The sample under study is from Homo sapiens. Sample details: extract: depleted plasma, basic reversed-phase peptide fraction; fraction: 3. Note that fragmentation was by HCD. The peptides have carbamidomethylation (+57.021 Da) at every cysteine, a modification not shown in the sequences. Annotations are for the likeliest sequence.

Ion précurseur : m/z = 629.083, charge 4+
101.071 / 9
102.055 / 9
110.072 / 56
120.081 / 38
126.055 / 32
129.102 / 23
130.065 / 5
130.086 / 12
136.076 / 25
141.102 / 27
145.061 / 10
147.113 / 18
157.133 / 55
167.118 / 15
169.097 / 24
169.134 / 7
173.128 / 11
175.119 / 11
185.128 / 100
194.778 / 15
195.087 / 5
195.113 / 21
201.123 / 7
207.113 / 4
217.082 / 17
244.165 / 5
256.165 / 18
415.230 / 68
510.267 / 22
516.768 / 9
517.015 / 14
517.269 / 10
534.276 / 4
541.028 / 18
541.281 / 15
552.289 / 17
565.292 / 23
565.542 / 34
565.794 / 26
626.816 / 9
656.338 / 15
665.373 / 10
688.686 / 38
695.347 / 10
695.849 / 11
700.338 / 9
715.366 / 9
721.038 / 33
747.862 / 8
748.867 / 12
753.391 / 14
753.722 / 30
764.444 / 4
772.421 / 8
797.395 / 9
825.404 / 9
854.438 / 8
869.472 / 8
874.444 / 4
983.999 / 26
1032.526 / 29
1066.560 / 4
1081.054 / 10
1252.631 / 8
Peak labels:
147.113,y1 +K
415.230,y4 +PGN
552.289,y5 +H
665.373,y6 +L
764.444,y7 +V
1066.560,y10 +SSQ
1252.631,y12 +GE
626.816,y12^2
695.347,y13^2 +H
983.999,y18^2
656.338,y18^3
1032.526,y19^2 +P
688.686,y19^3
1081.054,y20^2 +P
721.038,y20^3
753.391,y21^3 +P
565.292,y21^4
185.128,b2 +LA
256.165,b3 +A
541.281,b16^3
129.102,y1-H2O
130.086,y1-NH3
167.118,b2-H2O
157.133,a2
141.102,int AP-CO
169.097,int AP
195.087,int HG
195.113,int PP
217.082,int ES
715.366,int PVLMHH
101.071,immonium Q
102.055,immonium E
110.072,immonium H
565.542,y21^4+i
565.794,y21^4+2i
695.849,y13^2+i
753.722,y21^3+i
Likeliest peptide: LAAPPPPVLMHHGESSQVLHPGNK, 0.99
Explained intensity: 73% | Source protein: Alpha-1B-glycoprotein (A1BG, P04217) | Protein positions: 204-227 | Organism: Homo sapiens | Neutral mass: 2512.303 Da | Stretches of unproven order: L1-A2, P7-H11, G13-E14, P21-N23